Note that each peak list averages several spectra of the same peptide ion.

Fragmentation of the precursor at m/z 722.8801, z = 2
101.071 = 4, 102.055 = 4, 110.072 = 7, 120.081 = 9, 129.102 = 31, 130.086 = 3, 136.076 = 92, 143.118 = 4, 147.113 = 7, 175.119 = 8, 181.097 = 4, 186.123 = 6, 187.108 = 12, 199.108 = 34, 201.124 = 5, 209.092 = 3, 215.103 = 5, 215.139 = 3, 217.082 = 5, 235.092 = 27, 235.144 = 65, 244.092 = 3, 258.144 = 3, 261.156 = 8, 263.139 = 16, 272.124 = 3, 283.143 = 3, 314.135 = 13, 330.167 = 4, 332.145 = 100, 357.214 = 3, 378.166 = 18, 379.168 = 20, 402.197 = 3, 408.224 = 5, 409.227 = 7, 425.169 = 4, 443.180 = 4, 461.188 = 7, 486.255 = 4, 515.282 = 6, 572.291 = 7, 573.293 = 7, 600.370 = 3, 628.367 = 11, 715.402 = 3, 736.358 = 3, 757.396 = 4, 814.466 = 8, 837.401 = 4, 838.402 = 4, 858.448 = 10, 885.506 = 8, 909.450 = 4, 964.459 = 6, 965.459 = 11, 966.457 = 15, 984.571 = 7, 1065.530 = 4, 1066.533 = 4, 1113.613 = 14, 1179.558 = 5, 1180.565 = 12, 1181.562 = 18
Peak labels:
mz,ion
235.092,y2 +TD
332.145,y3 +P
461.188,y4 +E
186.123,b2 +GK
402.197,b4 +TD
515.282,b5 +L
628.367,b6 +I
715.402,b7 +S
814.466,b8 +V
885.506,b9 +A
984.571,b10 +V
1113.613,b11 +E
217.082,y2-H2O
314.135,y3-H2O
443.180,y4-H2O
600.370,a6
258.144,SVA internal
330.167,TDL internal
357.214,SVAV internal
102.055,Imm-E
Possible peptides:
  GKTDLISVAVEPTD, high, 99%
Intensity explained: 32%
Protein match: Cysteine synthase A (cysK, P0ABK5)
Protein positions: 194-207
Species: Escherichia coli
Order not fixed by the main ion series: G1-K2, T3-D4, T13-D14

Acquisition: This sample is of Escherichia coli origin. Peptide fragmentation: HCD.